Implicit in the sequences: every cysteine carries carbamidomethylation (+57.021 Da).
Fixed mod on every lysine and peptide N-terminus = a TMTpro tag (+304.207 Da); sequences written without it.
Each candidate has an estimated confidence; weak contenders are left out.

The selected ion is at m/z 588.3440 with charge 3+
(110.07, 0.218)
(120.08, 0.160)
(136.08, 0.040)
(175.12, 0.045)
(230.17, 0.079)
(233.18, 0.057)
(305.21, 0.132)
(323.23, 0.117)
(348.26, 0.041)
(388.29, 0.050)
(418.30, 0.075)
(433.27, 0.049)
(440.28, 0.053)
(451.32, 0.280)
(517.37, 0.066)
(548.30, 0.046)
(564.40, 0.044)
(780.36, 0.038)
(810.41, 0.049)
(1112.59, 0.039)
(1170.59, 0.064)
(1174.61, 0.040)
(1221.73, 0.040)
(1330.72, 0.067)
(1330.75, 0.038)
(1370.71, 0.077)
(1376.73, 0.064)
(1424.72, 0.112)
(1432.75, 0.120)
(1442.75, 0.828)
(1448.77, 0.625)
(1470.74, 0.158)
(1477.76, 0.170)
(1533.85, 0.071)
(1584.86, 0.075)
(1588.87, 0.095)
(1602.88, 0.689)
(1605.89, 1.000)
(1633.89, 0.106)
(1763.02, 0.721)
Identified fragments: 451.32 is y1 | 564.40 is y2 | 1330.75 is y9 | 433.27 is b1 | 1112.59 is b7 | 1763.02 is precursor | 305.21 is cleaved tag
Peptide call: QSINTIESLK plus a sodium ion in place of a proton (+21.982 Da), site not determined (prob. 0.40)

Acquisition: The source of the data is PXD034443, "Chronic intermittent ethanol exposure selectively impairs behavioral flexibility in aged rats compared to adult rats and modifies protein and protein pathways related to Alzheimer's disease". The sample was sourced from Rattus norvegicus. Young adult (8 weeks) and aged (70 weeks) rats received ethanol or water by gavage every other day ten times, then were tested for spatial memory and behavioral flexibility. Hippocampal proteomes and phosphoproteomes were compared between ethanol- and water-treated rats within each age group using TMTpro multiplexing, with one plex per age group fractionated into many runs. Sample details: material: hippocampus; time: aged (70 weeks old at start); tmt mix: ethanol gavage and water gavage rats; fraction: 17. The proteins had been digested by trypsin. Instrument = Q Exactive HF.